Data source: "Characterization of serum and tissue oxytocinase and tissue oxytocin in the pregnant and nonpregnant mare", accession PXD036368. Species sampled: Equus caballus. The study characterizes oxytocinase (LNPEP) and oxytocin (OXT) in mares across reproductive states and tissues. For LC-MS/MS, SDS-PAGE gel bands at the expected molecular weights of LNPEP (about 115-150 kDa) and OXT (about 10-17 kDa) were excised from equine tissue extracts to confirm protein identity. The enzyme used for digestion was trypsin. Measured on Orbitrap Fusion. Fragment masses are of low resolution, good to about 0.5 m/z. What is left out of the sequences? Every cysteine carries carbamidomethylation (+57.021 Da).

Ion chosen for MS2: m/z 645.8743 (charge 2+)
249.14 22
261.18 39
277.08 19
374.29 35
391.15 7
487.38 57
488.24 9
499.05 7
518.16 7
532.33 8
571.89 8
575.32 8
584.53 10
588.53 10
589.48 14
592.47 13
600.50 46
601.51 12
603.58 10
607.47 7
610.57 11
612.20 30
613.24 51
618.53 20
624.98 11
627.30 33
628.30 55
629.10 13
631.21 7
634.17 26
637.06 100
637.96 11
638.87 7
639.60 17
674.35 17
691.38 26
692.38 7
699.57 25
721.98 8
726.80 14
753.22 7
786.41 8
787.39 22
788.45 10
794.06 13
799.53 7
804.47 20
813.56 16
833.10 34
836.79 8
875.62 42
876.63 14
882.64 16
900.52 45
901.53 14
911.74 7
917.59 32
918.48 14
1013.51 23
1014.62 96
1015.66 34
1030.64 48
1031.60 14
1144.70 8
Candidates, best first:
1. LYNSNVILINK 0.99
Modifications: none
Calculated mass: 1289.7343 Da
Mass error: -0.2 ppm
Share of listed intensity explained: 61%
From protein: Bile acid-CoA:amino acid N-acyltransferase (BAAT, F7CVD9)
Location: 155-165
Species: Equus caballus
Observed mass: 1289.734 Da
Residues the ladder does not order: none
Ion assignments: a2 at 249.14, y2 at 261.18, b2 at 277.08, y3 at 374.29, b3 at 391.15, y4 at 487.38, y4 iso1 at 488.24, y9-18^2+ at 499.05, b5-17 at 575.32, y10^2+ at 589.48, y5 at 600.50, y5 iso1 at 601.51, precursor-18^2+ at 637.06, b6-17 at 674.35, b6 at 691.38, b6 iso1 at 692.38, y6 at 699.57, b7-18 at 786.41, b7-17 at 787.39, b7-17 iso1 at 788.45, b7 at 804.47, y7 at 813.56, y8 at 900.52, y8 iso1 at 901.53, b8 at 917.59, b8 iso1 at 918.48, b9-17 at 1013.51, y9 at 1014.62, y9 iso1 at 1015.66, b9 at 1030.64, b9 iso1 at 1031.60, b10 at 1144.70